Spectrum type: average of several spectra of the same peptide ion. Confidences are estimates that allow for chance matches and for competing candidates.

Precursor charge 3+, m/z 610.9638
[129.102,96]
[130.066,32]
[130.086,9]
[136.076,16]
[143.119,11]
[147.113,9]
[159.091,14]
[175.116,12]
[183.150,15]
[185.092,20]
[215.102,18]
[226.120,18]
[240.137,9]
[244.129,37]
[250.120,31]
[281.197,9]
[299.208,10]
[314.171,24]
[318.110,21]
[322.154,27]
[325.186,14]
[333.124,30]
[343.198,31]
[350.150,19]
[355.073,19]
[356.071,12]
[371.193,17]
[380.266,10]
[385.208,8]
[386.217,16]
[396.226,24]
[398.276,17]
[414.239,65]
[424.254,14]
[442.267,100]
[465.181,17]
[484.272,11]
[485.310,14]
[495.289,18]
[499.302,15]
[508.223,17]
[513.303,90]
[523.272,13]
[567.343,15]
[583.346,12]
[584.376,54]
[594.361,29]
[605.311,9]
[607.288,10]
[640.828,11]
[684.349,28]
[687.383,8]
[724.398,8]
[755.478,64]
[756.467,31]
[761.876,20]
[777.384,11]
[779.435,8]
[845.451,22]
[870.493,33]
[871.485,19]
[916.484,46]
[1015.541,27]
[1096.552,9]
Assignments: 175.12 y1; 523.27 y4; 779.44 y6; 1096.55 y9; 605.31 y10(2+); 640.83 y11(2+); 684.35 y12(2+); 777.38 y13(2+); 250.12 a2; 136.08 imm(Y); 159.09 imm(W)
ID: NYWSALDSDKKNSFR
Assignment confidence: 0.90
Modifications: none
Formula: C81H119N23O26
Calculated mass: 1829.8697 Da
Matched intensity: 11%
Cleavages seen: 8 of 14
From protein: dTDP-glucose 4,6-dehydratase 1 (rfbB, P37759)
Order not fixed by the main ion series: N1-Y2, D7-D9, N12-F14

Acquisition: The sample analysed here came from Escherichia coli. MS/MS fragmentation: HCD.